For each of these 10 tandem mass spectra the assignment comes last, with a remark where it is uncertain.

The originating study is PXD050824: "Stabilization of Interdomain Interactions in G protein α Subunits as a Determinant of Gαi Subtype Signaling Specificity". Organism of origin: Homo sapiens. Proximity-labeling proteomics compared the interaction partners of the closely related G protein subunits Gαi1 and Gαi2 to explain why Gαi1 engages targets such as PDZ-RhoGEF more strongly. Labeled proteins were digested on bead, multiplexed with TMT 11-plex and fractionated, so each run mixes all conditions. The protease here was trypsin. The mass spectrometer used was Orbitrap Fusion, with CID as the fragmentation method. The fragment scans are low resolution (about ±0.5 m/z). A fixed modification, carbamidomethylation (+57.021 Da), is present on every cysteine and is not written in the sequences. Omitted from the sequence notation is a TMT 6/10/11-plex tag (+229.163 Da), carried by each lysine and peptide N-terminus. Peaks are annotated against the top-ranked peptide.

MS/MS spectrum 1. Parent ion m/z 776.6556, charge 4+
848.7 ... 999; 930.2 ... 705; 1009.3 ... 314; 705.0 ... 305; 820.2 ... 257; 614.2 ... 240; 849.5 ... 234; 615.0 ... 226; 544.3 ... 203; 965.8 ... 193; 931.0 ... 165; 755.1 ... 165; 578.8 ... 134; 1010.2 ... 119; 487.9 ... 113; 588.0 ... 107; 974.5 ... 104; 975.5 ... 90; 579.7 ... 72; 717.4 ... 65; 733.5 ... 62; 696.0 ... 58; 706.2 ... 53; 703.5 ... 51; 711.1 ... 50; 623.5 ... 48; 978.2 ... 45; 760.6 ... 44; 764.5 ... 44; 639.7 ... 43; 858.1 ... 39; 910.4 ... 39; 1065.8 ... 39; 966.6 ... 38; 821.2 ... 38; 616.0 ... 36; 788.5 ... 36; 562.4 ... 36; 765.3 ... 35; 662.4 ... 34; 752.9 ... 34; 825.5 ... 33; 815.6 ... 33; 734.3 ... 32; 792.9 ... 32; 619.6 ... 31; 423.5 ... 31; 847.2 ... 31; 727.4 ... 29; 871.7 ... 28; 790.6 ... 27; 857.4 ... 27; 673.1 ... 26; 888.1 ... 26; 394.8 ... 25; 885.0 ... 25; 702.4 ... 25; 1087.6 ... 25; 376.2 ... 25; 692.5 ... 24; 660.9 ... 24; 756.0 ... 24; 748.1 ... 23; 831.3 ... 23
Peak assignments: b8²⁺ = 487.9, b9²⁺ = 544.3, b10²⁺ = 588.0, b12²⁺ or y21-H2O³⁺ = 705.0, b5 = 717.4, b6 = 788.5, y16²⁺ or y25³⁺ = 820.2, y17²⁺ = 848.7, y18²⁺ = 930.2, y19²⁺ = 965.8, b8 = 974.5, y20²⁺ = 1009.3, b9 = 1087.6
Best match: DFPGAAGEISAYGPGLVSIAVVQDGDGRR - 0.90

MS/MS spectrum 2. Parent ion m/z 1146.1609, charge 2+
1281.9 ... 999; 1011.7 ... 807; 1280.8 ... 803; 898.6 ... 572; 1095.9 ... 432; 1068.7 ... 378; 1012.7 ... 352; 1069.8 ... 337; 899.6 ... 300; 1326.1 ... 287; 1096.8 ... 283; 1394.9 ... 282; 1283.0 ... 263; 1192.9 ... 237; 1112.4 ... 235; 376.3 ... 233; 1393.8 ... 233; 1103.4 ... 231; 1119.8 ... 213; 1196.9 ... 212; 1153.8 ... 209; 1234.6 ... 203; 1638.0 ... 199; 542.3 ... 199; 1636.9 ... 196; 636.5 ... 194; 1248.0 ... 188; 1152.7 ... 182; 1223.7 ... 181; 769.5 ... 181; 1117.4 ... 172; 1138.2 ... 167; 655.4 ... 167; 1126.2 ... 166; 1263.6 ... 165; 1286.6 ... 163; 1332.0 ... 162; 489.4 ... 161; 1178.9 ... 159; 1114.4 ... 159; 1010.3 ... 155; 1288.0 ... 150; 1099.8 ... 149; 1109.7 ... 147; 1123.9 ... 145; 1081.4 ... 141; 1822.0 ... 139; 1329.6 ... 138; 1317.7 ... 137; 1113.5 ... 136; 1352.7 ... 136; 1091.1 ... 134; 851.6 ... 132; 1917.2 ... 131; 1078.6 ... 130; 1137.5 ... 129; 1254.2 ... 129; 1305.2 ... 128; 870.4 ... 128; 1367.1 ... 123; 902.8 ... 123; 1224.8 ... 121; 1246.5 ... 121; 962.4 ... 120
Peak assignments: y1 = 376.3, y2 = 489.4, b3 = 542.3, y3 = 636.5, b4 = 655.4, b5 = 769.5, y5 = 851.6, b6 = 898.6, b6 isotope = 899.6, b7 = 1011.7, b7 isotope = 1012.7, b8 = 1068.7, y7 = 1095.9, y7 isotope = 1096.8, precursor-H2O²⁺ = 1137.5, y8 = 1152.7, b10 = 1196.9, y9 = 1223.7, y9 isotope = 1224.8, y10 = 1280.8, y11 = 1393.8, y13 = 1636.9, y13 isotope = 1638.0
Best match: IQAINEIGAGPFSQFIK - 0.99

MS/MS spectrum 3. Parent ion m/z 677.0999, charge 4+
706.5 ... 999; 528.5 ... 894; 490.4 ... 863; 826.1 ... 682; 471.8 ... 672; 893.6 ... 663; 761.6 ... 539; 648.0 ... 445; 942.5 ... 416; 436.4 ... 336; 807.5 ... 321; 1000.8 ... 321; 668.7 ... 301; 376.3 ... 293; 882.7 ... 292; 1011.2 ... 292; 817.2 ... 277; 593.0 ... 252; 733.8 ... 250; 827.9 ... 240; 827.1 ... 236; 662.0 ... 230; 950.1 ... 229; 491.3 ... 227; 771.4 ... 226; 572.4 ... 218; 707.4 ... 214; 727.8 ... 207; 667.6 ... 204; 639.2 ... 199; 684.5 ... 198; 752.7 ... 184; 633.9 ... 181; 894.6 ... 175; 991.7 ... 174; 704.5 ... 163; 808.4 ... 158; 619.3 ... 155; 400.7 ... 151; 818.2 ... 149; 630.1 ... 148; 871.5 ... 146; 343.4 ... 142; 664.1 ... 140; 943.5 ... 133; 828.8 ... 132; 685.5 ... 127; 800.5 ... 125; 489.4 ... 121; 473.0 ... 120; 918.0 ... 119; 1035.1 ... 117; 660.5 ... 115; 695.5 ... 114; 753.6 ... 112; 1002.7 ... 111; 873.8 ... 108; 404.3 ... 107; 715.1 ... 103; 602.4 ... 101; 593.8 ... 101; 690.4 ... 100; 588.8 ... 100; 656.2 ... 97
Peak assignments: y1 = 376.3, y2 = 490.4, y2 isotope = 491.3, b8²⁺ = 528.5, b3 = 572.4, y3-NH3 = 602.4, y3 = 619.3, y9²⁺ = 648.0, y10²⁺ = 704.5, y4 or b11²⁺ = 706.5, y11²⁺ = 761.6, b5 = 800.5, y5 = 807.5, y5 isotope = 808.4, y12²⁺ = 826.1, b13²⁺ = 827.9, b6 = 871.5, y13²⁺ = 882.7, b14²⁺ = 893.6, y14²⁺ = 918.0, b7 = 942.5, b7 isotope = 943.5, b15²⁺ = 950.1, b16²⁺ = 1000.8, y16²⁺ = 1011.2
Best match: NNNIDAAIENIENMLTSENK - 0.99

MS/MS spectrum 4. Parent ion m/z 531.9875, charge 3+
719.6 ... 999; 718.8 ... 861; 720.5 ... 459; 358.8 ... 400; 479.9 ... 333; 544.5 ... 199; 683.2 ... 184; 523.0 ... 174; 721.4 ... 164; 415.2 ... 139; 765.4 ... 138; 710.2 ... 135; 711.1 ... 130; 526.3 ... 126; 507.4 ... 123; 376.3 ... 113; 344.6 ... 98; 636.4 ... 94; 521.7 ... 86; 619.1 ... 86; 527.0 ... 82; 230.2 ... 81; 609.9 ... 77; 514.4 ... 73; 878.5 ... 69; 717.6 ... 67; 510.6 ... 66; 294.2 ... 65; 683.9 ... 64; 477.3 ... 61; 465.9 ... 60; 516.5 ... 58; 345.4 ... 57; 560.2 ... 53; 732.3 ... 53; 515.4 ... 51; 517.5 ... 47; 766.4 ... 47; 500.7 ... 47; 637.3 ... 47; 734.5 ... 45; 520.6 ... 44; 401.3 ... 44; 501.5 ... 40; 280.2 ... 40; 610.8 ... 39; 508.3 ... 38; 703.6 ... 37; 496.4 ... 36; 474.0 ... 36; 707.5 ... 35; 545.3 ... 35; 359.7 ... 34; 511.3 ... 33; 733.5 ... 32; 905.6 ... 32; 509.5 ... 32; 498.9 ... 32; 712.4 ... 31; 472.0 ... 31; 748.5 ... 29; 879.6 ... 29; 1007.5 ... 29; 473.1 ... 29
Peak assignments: b2²⁺ = 358.8, y1 = 376.3, b3²⁺ = 415.2, b4²⁺ = 479.9, y2 = 507.4, y2 isotope = 508.3, precursor-H2O³⁺ = 526.3, b5²⁺ = 544.5, b6²⁺ = 609.9, y3 = 636.4, y3 isotope = 637.3, y4 = 765.4, y4 isotope = 766.4, y5 = 878.5, y5 isotope = 879.6, y6 = 1007.5
Best match: KEIEEMK - 0.98

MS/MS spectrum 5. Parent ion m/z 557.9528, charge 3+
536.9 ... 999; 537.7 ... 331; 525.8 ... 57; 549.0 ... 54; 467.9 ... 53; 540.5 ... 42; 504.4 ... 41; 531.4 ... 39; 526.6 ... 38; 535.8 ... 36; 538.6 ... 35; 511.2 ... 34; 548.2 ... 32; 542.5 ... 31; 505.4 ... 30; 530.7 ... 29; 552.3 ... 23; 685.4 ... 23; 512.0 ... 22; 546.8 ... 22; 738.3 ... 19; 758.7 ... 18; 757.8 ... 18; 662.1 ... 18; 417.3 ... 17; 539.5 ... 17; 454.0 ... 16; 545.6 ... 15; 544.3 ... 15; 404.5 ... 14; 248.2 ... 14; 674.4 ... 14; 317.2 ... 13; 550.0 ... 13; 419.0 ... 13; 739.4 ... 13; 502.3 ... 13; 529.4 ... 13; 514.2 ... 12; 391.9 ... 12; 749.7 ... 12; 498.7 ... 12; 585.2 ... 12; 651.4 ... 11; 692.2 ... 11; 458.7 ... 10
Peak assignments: b7²⁺ = 467.9, y6 = 504.4, b12²⁺ = 685.4
Best match: RGAFSSVSM(+15.99)SGGAGR - 0.90

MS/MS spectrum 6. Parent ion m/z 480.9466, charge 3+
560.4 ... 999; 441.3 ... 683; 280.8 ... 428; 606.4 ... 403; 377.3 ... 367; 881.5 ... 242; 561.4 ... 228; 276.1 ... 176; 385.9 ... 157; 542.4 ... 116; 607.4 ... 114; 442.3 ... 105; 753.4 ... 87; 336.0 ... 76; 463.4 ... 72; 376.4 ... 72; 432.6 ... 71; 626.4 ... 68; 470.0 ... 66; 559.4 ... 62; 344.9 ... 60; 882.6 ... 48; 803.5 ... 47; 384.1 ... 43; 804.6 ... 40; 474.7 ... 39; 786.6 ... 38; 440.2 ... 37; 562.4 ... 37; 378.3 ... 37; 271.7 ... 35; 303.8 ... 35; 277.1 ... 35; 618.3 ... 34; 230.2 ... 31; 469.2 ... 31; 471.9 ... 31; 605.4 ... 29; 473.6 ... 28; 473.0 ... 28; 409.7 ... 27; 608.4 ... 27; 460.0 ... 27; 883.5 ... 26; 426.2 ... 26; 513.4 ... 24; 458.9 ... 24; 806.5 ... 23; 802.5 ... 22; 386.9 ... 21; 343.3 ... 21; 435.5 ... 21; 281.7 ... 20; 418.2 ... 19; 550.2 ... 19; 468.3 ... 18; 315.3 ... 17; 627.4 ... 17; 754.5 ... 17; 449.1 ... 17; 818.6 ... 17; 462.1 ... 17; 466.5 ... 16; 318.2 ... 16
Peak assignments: y3²⁺ = 280.8, y4²⁺ = 344.9, y1 = 376.4, b4²⁺ = 377.3, b5²⁺ = 441.3, y2 = 463.4, y3-H2O = 542.4, y3 = 560.4, y3 isotope = 561.4, b3 = 606.4, b3 isotope = 607.4, b4 = 753.4, b4 isotope = 754.5, b5 = 881.5, b5 isotope = 882.6
Best match: TFQFQPSK - 0.99

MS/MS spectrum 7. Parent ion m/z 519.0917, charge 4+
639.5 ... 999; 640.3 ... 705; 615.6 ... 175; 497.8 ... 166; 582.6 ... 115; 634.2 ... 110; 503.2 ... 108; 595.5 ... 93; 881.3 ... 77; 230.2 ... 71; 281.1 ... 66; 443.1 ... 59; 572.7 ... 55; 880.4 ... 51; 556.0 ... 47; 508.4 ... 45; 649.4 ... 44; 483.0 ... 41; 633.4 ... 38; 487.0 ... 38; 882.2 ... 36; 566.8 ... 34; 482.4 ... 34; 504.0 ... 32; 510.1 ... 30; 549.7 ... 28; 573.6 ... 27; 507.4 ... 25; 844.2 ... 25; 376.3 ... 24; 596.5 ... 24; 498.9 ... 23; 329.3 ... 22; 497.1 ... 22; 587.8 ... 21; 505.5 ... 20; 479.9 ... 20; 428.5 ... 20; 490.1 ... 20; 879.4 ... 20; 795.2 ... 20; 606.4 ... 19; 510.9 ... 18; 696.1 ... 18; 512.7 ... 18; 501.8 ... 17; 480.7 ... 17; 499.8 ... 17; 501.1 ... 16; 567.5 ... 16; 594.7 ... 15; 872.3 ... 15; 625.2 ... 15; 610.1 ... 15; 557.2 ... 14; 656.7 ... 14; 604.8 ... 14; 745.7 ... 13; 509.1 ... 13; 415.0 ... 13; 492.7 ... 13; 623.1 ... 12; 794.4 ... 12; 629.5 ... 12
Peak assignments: b1 = 329.3, y1 = 376.3, b2 = 428.5, y2 = 505.5, b6²⁺ = 556.0, y9³⁺ = 582.6, y6²⁺ = 595.5
Best match: VVVKPEKTEK - 0.90

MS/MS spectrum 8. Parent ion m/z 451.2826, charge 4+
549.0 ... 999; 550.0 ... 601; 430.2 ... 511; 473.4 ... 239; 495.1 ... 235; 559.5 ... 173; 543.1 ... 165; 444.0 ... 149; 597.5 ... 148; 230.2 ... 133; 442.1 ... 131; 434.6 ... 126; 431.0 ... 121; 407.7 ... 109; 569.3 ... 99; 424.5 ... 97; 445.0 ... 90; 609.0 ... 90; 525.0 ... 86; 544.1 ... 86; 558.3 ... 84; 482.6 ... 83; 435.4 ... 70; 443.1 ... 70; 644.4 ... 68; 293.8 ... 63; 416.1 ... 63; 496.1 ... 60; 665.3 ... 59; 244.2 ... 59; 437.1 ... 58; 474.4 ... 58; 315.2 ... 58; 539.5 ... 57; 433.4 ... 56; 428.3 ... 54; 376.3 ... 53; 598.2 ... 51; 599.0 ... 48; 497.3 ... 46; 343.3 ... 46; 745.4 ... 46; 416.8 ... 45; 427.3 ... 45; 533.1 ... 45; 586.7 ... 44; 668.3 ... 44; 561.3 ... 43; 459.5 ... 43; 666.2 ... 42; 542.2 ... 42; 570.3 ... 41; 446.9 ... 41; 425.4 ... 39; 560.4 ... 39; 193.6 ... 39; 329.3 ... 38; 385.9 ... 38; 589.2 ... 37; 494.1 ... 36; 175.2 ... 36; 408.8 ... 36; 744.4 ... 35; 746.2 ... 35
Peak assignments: y1 = 376.3, b5²⁺ = 407.7, y8³⁺ = 430.2, y2 = 473.4, y2 isotope = 474.4, y5²⁺ = 495.1, b2-H2O = 497.3, a3 = 558.3, y6²⁺ = 559.5, b3-NH3 = 569.3, b3-NH3 isotope = 570.3, y7²⁺ = 609.0, y8²⁺ = 644.4
Best match: REAVEASKPK - 0.99

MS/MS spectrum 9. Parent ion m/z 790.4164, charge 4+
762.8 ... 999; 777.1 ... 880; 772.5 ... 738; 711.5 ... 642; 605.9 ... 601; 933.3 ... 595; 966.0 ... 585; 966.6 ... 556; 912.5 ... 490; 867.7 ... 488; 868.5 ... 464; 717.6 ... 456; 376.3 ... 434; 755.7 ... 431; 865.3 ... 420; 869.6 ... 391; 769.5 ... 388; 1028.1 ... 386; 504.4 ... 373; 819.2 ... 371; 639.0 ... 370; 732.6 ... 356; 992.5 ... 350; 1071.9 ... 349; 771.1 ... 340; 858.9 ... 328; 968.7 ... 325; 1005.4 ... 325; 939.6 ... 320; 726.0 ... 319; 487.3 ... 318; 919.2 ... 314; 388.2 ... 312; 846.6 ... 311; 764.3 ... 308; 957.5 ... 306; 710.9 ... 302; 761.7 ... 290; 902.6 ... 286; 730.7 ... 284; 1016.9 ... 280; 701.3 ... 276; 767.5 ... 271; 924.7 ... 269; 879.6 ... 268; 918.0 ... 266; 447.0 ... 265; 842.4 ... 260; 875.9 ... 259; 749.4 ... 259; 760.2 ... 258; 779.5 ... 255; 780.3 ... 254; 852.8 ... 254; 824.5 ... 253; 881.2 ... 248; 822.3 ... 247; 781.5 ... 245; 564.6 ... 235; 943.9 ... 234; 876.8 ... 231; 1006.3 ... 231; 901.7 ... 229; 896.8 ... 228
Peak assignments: y3 = 388.2, y4 = 487.3, b5 = 711.5, b6 = 824.5, y18²⁺ = 966.0, b17²⁺ = 992.5, y19²⁺ = 1016.9, b18²⁺ = 1028.1, b19²⁺ = 1071.9
Best match: IDGPVISESTPIAETIMASSNESLVVNR - 0.60

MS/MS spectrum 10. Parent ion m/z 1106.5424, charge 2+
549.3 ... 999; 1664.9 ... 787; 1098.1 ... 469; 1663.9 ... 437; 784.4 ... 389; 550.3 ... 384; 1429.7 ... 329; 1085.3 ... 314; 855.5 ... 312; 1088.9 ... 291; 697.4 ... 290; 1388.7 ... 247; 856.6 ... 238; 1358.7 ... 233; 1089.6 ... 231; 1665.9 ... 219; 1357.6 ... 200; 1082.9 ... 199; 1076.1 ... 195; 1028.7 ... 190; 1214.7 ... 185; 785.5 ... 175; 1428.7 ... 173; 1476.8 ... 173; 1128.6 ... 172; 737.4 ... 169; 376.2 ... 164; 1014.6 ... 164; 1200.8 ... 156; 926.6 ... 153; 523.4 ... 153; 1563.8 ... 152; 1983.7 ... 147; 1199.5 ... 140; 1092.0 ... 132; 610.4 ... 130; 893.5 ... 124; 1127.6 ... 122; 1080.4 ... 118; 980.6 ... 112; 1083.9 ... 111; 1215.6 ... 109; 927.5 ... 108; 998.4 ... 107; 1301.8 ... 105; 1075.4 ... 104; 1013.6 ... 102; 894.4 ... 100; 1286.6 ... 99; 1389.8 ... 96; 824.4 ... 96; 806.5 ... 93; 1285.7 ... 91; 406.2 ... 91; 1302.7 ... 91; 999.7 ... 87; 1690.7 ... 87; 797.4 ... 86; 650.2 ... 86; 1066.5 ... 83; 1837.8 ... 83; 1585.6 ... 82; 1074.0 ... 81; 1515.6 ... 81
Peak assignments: y1 = 376.2, a2 = 406.2, y2 = 523.4, b3 = 549.3, b3 isotope = 550.3, y3 = 610.4, y4 = 697.4, b5 = 737.4, y5 = 784.4, y5 isotope = 785.5, b6-H2O = 806.5, b6 = 824.4, y6 = 855.5, b7-H2O = 893.5, y7 = 926.6, y7 isotope = 927.5, b8 = 998.4, y8 = 1013.6, y9 = 1127.6, b10 = 1199.5, y10 = 1214.7, y10 isotope = 1215.6, b11 = 1286.6, y11 = 1301.8, y11 isotope = 1302.7, b12 = 1357.6, y12 = 1388.7, y12 isotope = 1389.8, b13 = 1428.7, b14 = 1515.6, b15-NH3 = 1585.6, y15 = 1663.9
Best match: GFDTSSSSSNSAASSSFK - 0.99